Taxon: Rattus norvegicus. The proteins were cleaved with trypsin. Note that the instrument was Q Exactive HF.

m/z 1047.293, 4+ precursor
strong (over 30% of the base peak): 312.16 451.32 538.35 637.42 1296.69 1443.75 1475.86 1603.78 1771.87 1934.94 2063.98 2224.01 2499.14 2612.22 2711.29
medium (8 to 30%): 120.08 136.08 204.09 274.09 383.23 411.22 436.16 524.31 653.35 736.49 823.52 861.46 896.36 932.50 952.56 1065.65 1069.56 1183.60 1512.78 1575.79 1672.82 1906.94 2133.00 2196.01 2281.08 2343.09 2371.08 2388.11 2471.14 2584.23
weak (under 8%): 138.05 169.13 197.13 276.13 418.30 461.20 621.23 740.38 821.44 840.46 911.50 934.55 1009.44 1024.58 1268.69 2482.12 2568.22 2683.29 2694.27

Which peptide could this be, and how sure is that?
(+304.21)-IQEGEAHNIFC(+57.02)PAYEC(+57.02)FQLVPVDVIESVVSK(+304.21)
Estimated confidence: 0.99

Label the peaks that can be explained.
Imm-F 120.08; Imm-Y 136.08; int(VP-CO) 169.13; int(VP) 197.13; int(FQ) 276.13; int(PVD) 312.16; int(VPVD) 411.22; b1+ 418.30; int(C(+57.02)FQ) 436.16; y1+ 451.32; int(PAYE) 461.20; int(PVDVI) 524.31; y2+ 538.35; int(PAYEC(+57.02)) 621.23; y3+ 637.42; int(PVDVIE) 653.35; y4+ 736.49; y5+ 823.52; b5+ 861.46; b6+ 932.50; y6-H2O+ 934.55; y6+ 952.56; y7+ 1065.65; b7+ 1069.56; b8+ 1183.60; a9+ 1268.69; b9+ 1296.69; b10+ 1443.75; y11+ 1475.86; a11+ 1575.79; b11+ 1603.78; b13+ 1771.87; a14+ 1906.94; b14+ 1934.94; b15+ 2063.98; a16+ 2196.01; b16+ 2224.01; a17+ 2343.09; b17+ 2371.08; a18+ 2471.14; b18-NH3+ 2482.12; b18+ 2499.14; a19+ 2584.23; b19+ 2612.22; a20+ 2683.29; b20-NH3+ 2694.27; b20+ 2711.29

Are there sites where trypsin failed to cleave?
None were missed.